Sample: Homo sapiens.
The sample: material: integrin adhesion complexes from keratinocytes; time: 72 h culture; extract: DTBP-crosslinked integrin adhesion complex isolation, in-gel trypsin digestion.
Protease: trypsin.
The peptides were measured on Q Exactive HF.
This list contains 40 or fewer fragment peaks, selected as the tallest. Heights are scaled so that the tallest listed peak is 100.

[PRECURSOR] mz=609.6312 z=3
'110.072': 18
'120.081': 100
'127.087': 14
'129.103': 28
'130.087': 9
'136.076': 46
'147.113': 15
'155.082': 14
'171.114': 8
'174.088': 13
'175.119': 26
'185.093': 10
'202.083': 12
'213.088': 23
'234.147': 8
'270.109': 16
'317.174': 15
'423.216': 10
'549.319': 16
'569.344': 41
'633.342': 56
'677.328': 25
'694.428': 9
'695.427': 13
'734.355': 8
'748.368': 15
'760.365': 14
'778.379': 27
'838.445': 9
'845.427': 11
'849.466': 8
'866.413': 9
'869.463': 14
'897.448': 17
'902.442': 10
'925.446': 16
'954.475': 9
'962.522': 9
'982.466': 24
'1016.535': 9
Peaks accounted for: 175.119 [y1 +R], 633.342 [y5], 317.174 [y5++], 748.368 [y6 +D], 845.427 [y7 +P], 423.216 [y7++], 902.442 [y8 +G], 677.328 [b5], 778.379 [b6 +T], 925.446 [b7 +F], 982.466 [b8 +G], 569.344 [y5-CH4SO], 838.445 [y8-CH4SO], 760.365 [b6-H2O], 897.448 [a7], 954.475 [a8], 127.087 [internal GP-CO], 155.082 [internal GP], 185.093 [internal PD-CO], 213.088 [internal PD], 270.109 [internal GPD], 120.081 [Imm-F], 136.076 [Imm-Y]
Candidate: YRLEDTFGPDPTM[Oxidation]IR (fairly high) / YRLEDTFGPDP[Oxidation]TMIR (very low)
Localization is not certain.
Formula: C80H123N21O26S; Calculated mass: 1825.8669 Da; Bonds covered: 7 of 14; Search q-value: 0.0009; Protein match: CCN family member 2 (CCN2, P29279); Protein positions: 182-196; Protein's organism: Homo sapiens; Observed mass: 1825.872 Da; Peptide ends: one end was not made by the enzyme; Residues the ladder does not order: Y1-D5, P11-I14